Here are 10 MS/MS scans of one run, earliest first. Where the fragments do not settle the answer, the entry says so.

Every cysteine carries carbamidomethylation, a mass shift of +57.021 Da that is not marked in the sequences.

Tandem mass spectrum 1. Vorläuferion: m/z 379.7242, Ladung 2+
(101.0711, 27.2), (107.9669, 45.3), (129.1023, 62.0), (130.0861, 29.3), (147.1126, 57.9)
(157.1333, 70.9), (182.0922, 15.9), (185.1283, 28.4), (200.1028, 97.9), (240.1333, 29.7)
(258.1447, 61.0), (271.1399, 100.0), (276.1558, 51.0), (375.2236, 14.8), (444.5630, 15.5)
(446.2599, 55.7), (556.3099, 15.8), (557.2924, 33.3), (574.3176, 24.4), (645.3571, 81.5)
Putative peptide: IAQAVEK [confident]
Matched peaks:
m/z 271.1399: internal-AQA
m/z 200.1028: internal-AQ
m/z 645.3571: y6
m/z 157.1333: a2
m/z 129.1023: y1-18
m/z 258.1447: y2-18
m/z 147.1126: y1
m/z 446.2599: y4
m/z 276.1558: y2
m/z 557.2924: y5-17
m/z 130.0861: y1-17
m/z 185.1283: b2
m/z 101.0711: imm Q
m/z 574.3176: y5
m/z 556.3099: y5-18
m/z 375.2236: y3

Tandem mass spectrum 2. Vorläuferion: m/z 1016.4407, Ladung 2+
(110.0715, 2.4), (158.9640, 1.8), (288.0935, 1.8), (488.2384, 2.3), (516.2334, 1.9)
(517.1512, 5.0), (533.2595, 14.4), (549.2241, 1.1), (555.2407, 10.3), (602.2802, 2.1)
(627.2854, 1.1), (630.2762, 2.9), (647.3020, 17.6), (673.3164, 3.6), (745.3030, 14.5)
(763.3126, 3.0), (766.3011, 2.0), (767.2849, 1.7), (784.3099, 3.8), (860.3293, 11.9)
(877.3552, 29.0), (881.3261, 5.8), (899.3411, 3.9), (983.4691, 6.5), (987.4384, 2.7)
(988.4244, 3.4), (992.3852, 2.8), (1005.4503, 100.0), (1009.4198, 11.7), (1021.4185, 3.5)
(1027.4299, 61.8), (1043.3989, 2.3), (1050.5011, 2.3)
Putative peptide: none found

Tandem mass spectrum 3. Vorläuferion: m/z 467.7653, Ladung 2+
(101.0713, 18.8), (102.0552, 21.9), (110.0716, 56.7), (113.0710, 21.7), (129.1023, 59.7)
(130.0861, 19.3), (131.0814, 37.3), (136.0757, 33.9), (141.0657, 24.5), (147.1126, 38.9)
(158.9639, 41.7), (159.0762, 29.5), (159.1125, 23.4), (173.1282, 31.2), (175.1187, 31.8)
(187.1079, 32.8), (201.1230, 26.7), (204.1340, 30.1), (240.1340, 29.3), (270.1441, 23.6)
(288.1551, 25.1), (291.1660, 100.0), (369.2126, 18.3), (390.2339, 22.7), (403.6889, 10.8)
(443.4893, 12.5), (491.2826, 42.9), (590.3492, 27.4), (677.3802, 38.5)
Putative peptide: GTVSVTVSGK [confident]
Matched peaks:
m/z 291.1660: y3
m/z 129.1023: y1-18
m/z 491.2826: y5
m/z 147.1126: y1
m/z 677.3802: y7
m/z 131.0814: a2
m/z 187.1079: y2-17
m/z 173.1282: internal-TV-28
m/z 204.1340: y2
m/z 159.0762: b2
m/z 240.1340: b3-18
m/z 590.3492: y6
m/z 201.1230: internal-TV
m/z 288.1551: internal-TVS
m/z 141.0657: b2-18
m/z 270.1441: internal-TVS-18
m/z 390.2339: y4
m/z 130.0861: y1-17

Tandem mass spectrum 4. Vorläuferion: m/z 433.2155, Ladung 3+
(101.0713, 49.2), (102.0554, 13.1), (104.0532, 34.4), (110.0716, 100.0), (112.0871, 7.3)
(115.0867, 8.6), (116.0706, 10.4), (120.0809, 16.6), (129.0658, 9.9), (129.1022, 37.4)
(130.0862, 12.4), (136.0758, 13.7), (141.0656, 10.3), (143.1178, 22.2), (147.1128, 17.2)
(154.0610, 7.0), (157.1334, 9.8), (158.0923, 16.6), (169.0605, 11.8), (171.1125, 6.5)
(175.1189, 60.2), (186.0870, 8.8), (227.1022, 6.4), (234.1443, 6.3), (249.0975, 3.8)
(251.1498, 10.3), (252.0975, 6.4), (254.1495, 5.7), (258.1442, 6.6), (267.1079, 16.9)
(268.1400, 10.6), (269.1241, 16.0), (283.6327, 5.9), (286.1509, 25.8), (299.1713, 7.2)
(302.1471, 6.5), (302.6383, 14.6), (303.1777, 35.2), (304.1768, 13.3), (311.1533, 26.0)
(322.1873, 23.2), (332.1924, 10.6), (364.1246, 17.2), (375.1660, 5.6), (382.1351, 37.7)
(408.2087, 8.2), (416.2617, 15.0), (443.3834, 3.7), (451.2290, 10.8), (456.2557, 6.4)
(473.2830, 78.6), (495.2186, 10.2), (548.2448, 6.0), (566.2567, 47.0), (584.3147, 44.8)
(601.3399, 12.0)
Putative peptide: ALHEDMQGLQR [confident]
Matched peaks:
m/z 110.0716: imm H
m/z 473.2830: y4
m/z 175.1189: y1
m/z 101.0713: imm Q
m/z 566.2567: b5
m/z 584.3147: y5-17
m/z 382.1351: internal-HED
m/z 303.1777: y2
m/z 104.0532: imm M
m/z 286.1509: y2-17
m/z 322.1873: b3
m/z 143.1178: internal-GL-28
m/z 364.1246: internal-HED-18
m/z 267.1079: internal-HE
m/z 158.0923: y1-17
m/z 416.2617: y3
m/z 304.1768: b3-18
m/z 102.0554: imm E
m/z 601.3399: y5
m/z 451.2290: b4
m/z 251.1498: internal-LH
m/z 495.2186: internal-LHED
m/z 157.1334: a2
m/z 186.0870: internal-QG
m/z 112.0871: imm R-17
m/z 299.1713: internal-QGL
m/z 171.1125: internal-GL
m/z 456.2557: y4-17
m/z 548.2448: b5-18
m/z 283.6327: b5^2+
m/z 249.0975: internal-HE-18

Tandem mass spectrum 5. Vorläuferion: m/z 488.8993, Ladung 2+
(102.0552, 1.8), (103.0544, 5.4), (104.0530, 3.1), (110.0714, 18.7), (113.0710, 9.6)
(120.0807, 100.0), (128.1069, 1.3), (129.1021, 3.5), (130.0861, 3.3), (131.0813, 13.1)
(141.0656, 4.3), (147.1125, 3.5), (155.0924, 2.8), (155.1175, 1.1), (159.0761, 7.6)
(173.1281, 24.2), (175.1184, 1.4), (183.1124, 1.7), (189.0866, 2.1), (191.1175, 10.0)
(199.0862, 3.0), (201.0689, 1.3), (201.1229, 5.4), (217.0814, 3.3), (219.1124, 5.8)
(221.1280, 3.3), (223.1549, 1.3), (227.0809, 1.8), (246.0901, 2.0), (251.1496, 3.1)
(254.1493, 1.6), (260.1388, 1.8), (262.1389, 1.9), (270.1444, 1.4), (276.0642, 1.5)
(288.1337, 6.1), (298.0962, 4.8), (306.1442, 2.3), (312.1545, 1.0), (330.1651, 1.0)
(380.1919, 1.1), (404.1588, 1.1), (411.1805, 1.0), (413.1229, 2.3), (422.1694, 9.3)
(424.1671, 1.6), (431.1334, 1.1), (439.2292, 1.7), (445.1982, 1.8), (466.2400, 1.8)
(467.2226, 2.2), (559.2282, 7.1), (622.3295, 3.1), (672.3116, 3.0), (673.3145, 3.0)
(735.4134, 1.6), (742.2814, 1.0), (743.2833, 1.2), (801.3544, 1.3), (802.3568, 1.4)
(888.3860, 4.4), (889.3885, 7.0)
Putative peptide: unknown
Several fragments fit a peptide of similar m/z: GTFASLSELHCDK (3+, m/z 488.90): y1 147.1125, b2 159.0761, y2 262.1389, b3 306.1442, y3 422.1694, y4 559.2282, y5 672.3116, y6 801.3544, y7 888.3860

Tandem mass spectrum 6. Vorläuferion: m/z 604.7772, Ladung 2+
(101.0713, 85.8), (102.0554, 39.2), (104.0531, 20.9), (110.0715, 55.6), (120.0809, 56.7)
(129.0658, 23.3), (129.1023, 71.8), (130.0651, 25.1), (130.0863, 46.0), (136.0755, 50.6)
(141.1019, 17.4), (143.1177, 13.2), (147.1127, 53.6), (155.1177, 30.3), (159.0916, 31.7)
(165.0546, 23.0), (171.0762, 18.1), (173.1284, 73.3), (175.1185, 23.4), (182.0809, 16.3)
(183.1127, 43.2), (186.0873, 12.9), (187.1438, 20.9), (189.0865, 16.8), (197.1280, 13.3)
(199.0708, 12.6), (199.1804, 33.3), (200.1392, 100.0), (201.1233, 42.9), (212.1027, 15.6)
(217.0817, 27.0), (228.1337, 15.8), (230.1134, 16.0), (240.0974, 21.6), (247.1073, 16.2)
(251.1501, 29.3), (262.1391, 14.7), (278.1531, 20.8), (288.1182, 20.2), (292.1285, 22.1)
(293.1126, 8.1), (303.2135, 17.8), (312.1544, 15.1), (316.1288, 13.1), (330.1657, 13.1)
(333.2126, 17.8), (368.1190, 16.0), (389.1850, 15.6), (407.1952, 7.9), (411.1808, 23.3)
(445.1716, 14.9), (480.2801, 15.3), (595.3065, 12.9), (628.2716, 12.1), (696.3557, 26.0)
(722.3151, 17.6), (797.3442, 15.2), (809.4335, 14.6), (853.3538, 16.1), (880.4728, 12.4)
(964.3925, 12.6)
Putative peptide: NLQMWEEMK [fairly confident]
Matched peaks:
m/z 200.1392: a2
m/z 101.0713: imm Q
m/z 129.1023: y1-18
m/z 147.1127: y1
m/z 130.0863: y1-17
m/z 102.0554: imm E
m/z 159.0916: imm W
m/z 104.0531: imm M
m/z 278.1531: y2
m/z 722.3151: y5
m/z 853.3538: y6
m/z 228.1337: b2
m/z 389.1850: y3-18
m/z 445.1716: internal-WEE
m/z 964.3925: y7-17
m/z 407.1952: y3

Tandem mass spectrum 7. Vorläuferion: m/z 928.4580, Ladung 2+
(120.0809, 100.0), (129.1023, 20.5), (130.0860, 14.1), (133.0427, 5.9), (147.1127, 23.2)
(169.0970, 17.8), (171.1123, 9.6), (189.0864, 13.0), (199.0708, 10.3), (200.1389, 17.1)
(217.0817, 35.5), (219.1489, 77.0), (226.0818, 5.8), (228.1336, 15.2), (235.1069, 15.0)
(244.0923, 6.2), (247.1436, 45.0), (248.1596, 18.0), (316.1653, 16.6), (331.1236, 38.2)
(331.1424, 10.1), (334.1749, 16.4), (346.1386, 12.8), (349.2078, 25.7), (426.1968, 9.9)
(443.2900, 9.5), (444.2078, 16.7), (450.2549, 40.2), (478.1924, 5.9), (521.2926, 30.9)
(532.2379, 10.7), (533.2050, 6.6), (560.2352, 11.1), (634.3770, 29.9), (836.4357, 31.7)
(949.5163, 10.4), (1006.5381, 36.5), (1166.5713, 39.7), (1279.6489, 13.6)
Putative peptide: VFSENLCGLSDLATTTK [confident]
Matched peaks:
m/z 120.0809: imm F
m/z 219.1489: a2
m/z 247.1436: b2
m/z 450.2549: y4
m/z 1166.5713: y11
m/z 331.1236: internal-SEN
m/z 1006.5381: y10
m/z 217.0817: internal-SE
m/z 836.4357: y8
m/z 521.2926: y5
m/z 634.3770: y6
m/z 349.2078: y3
m/z 147.1127: y1
m/z 129.1023: y1-18
m/z 248.1596: y2
m/z 200.1389: internal-NL-28
m/z 444.2078: internal-SENL
m/z 316.1653: b3-18
m/z 334.1749: b3
m/z 228.1336: internal-NL
m/z 235.1069: internal-FS
m/z 130.0860: y1-17
m/z 1279.6489: y12
m/z 189.0864: internal-SE-28
m/z 560.2352: b5-17
m/z 949.5163: y9
m/z 199.0708: internal-SE-18
m/z 331.1424: internal-LCG
m/z 171.1123: internal-GL
m/z 244.0923: internal-EN
m/z 478.1924: internal-FSEN
m/z 133.0427: imm C(cam)
m/z 226.0818: internal-EN-18

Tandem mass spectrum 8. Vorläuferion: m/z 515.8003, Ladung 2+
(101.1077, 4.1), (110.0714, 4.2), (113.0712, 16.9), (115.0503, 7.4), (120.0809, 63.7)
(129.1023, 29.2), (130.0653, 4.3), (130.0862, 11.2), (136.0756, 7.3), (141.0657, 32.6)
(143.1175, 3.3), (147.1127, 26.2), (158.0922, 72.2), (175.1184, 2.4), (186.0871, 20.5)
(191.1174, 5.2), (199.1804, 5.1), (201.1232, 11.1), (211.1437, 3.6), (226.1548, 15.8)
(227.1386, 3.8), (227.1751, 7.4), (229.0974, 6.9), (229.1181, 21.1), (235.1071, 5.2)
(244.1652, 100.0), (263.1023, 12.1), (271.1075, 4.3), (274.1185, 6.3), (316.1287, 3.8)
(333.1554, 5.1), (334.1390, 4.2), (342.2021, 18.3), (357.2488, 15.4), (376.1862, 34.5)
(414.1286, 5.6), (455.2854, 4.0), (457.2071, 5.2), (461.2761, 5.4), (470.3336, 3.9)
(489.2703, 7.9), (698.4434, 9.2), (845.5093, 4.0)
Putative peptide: NAFDLLLPK [confident]
Matched peaks:
m/z 244.1652: y2
m/z 158.0922: a2
m/z 120.0809: imm F
m/z 376.1862: internal-FDL
m/z 129.1023: y1-18
m/z 147.1127: y1
m/z 229.1181: internal-DL
m/z 186.0871: b2
m/z 342.2021: internal-DLL
m/z 226.1548: y2-18
m/z 357.2488: y3
m/z 263.1023: internal-FD
m/z 130.0862: y1-17
m/z 201.1232: internal-DL-28
m/z 698.4434: y6
m/z 489.2703: internal-FDLL
m/z 227.1751: internal-LL
m/z 235.1071: internal-FD-28
m/z 333.1554: b3
m/z 199.1804: internal-LL-28
m/z 334.1390: internal-AFD
m/z 101.1077: imm K
m/z 455.2854: internal-DLLL
m/z 845.5093: y7
m/z 470.3336: y4
m/z 316.1287: b3-17
m/z 227.1386: y2-17
m/z 211.1437: internal-LP

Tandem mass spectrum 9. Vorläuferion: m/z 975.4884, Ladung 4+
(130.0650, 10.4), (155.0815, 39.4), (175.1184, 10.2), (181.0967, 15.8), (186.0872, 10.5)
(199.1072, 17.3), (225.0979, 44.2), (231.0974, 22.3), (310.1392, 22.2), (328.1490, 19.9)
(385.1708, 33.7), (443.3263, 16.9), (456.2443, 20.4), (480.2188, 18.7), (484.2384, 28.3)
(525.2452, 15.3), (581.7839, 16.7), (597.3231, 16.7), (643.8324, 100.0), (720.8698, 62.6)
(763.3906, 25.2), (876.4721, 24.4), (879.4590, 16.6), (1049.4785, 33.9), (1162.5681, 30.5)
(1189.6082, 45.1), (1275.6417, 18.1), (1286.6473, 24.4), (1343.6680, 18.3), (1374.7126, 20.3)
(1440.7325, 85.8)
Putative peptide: SHPSAPWTGQIIVTEEEPTEGVIPGPPTDLSVTEATR [fairly confident]
Matched peaks:
m/z 643.8324: y12^2+
m/z 1440.7325: y14
m/z 720.8698: y14^2+
m/z 1189.6082: y11
m/z 225.0979: b2
m/z 155.0815: internal-PG
m/z 1049.4785: b10
m/z 385.1708: internal-PTEG
m/z 1162.5681: b11
m/z 484.2384: internal-PTEGV
m/z 763.3906: y7
m/z 876.4721: y8
m/z 1286.6473: y12
m/z 231.0974: internal-TE
m/z 310.1392: internal-EPT-18
m/z 1374.7126: b13
m/z 328.1490: internal-EPT
m/z 480.2188: b5
m/z 1343.6680: y13
m/z 1275.6417: b12
m/z 199.1072: internal-PT
m/z 597.3231: internal-PTEGVI
m/z 581.7839: b11^2+
m/z 181.0967: internal-PT-18
m/z 525.2452: b10^2+
m/z 186.0872: internal-GQ
m/z 175.1184: y1

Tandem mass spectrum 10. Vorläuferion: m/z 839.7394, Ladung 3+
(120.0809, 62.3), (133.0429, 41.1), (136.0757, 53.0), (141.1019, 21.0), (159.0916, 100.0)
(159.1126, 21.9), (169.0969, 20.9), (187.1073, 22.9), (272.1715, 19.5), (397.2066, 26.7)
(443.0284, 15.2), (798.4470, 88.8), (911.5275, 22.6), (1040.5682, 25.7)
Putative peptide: SVCAYDPALDAWQELPQLSTPR [tentative]
Matched peaks:
m/z 159.0916: imm W
m/z 798.4470: y7
m/z 136.0757: imm Y
m/z 133.0429: imm C(cam)
m/z 397.2066: internal-DPAL
m/z 1040.5682: y9
m/z 187.1073: b2
m/z 911.5275: y8
m/z 159.1126: a2
m/z 169.0969: b2-18
m/z 272.1715: y2

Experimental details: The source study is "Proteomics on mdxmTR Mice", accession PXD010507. Organism(s): Mus musculus. Label-free proteomics of skeletal muscle from mdxmTR mice, a Duchenne muscular dystrophy model lacking dystrophin and the telomerase RNA component. Sample conditions: strain: mdxmTR; material: skeletal muscle. The protease here was trypsin. The instrument in this experiment was Q Exactive.